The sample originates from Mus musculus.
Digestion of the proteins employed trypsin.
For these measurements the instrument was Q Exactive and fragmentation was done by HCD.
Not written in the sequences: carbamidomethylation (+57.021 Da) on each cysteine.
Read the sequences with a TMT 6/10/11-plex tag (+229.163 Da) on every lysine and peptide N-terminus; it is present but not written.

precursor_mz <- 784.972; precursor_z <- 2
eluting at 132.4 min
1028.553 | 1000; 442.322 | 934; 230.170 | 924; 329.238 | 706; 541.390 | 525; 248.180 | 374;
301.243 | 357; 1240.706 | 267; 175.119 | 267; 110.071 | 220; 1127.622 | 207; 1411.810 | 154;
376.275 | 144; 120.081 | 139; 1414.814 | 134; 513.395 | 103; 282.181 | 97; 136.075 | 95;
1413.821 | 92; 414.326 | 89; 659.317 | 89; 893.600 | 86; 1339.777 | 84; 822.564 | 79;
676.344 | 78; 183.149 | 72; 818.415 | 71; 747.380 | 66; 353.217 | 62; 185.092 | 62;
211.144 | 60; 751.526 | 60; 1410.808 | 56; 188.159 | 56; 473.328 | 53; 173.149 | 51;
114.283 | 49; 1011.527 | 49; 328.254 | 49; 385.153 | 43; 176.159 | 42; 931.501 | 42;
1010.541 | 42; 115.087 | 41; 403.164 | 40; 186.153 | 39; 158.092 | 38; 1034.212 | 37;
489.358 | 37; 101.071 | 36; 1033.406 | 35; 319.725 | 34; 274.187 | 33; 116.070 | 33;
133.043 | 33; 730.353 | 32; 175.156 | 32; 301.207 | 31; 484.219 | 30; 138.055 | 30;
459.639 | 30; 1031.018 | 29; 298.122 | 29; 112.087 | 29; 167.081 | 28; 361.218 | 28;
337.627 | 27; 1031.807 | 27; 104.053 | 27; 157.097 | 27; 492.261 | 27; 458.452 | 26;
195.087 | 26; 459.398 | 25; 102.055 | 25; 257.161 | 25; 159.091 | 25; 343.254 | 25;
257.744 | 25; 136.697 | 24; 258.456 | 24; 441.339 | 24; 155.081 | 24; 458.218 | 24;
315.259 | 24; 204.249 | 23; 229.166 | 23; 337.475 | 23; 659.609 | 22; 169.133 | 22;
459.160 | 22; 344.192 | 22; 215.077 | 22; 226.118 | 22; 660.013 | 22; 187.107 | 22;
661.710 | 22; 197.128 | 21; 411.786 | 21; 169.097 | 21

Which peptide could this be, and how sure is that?
VLVPLAAPSMSVR [0.99]

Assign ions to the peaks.
104.053 [M immonium]; 112.087 [R-17 immonium]; 157.097 [PS-28 internal]; 158.092 [y1-17]; 167.081 [PS-18 internal]; 169.097 [AP internal]; 169.133 [VP-28 internal]; 175.119 [y1]; 183.149 [PL-28 internal]; 185.092 [PS internal]; 187.107 [SV internal]; 197.128 [VP internal]; 211.144 [PL internal]; 230.170 [cleaved tag]; 257.161 [y2-17]; 274.187 [y2]; 282.181 [PLA internal]; 301.243 [a1]; 329.238 [b1]; 344.192 [y3-17]; 353.217 [PLAA internal]; 361.218 [y3]; 403.164 [PSMS internal]; 414.326 [a2]; 442.322 [b2]; 492.261 [y4]; 513.395 [a3]; 541.390 [b3]; 659.317 [y6-17]; 676.344 [y6]; 730.353 [y7-17]; 747.380 [y7]; 751.526 [b5]; 818.415 [y8]; 822.564 [b6]; 893.600 [b7]; 931.501 [y9]; 1010.541 [y10-18]; 1011.527 [y10-17]; 1028.553 [y10]; 1127.622 [y11]; 1240.706 [y12]

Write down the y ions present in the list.
y1, y2, y3, y4, y6, y7, y8, y9, y10, y11 and y12.

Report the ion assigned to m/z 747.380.
m/z 747.380 is assigned as y7, that is, the last 7 residues (APSMSVR), charge 1+.

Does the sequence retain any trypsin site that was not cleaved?
The peptide contains none.

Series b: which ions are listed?
b1, b2, b3, b5, b6 and b7.